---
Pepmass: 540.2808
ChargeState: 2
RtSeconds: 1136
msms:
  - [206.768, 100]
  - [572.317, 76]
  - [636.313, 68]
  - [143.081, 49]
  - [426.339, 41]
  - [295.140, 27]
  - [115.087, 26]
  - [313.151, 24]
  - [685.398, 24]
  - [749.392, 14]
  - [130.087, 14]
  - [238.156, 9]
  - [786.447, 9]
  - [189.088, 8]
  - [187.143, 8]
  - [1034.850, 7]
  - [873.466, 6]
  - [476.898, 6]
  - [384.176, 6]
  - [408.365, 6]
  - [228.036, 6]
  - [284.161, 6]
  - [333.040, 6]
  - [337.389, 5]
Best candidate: AASTIGGM[Oxidation]ISR, probability 90%
Mods: oxidation on M8
Chemical formula: C43H78N14O16S
Theoretical neutral mass: 1078.5441 Da
Error: +2.7 ppm
Share of listed intensity explained: 53%
Bonds covered: 3 of 10
Measured neutral mass: 1078.547 Da
Peak identities: 572.317: y6-CH4SO, 636.313: y6, 143.081: b2, 115.087: a2, 313.151: b4-H2O, 685.398: y7-CH4SO, 749.392: y7, 786.447: y8-CH4SO

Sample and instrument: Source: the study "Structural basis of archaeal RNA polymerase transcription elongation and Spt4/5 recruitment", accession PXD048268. Species of origin: Pyrococcus furiosus. Sample conditions: strain: HisOnly; material: His-tag affinity eluate from cell lysate; genotype: plasmid expressing 6xHis-tag only; treatment: pulldown bait: His-tag only (control); time: 12 hours growth; medium: half-strength SME with yeast extract, peptone, pyruvate; setting: 95 °C, anaerobic. enzyme=trypsin. Data acquired on Q Exactive HF.